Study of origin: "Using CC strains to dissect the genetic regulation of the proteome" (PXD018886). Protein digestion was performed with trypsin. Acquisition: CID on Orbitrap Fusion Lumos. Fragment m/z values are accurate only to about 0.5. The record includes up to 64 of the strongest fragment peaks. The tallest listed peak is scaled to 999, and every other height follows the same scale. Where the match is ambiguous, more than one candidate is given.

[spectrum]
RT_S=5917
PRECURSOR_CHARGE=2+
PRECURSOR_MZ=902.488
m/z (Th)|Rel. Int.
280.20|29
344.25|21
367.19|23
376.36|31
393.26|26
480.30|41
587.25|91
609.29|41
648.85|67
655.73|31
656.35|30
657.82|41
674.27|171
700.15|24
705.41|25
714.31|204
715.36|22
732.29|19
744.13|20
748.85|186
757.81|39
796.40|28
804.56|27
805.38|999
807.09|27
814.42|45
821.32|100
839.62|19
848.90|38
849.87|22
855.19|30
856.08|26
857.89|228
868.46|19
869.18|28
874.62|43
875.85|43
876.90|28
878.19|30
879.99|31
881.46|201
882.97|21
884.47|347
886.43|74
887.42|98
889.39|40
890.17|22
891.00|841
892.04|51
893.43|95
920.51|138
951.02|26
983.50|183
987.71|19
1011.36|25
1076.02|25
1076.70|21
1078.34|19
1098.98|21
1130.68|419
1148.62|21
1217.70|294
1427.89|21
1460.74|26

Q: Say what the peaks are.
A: 587.25 y6, 674.27 y7 +S, 821.32 y8 +F, 920.51 y9 +V, 1460.74 y14, 344.25 b1 +(tmt)-N, 884.47 b6, 983.50 b7 +V, 1130.68 b8 +F, 1217.70 b9 +S, 1427.89 b11 +PL, 656.35 y7-H2O, 893.43 precursor-H2O^2

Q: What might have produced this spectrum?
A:
1) (tmt)-NPDTNIVFSPLSISA [0.99]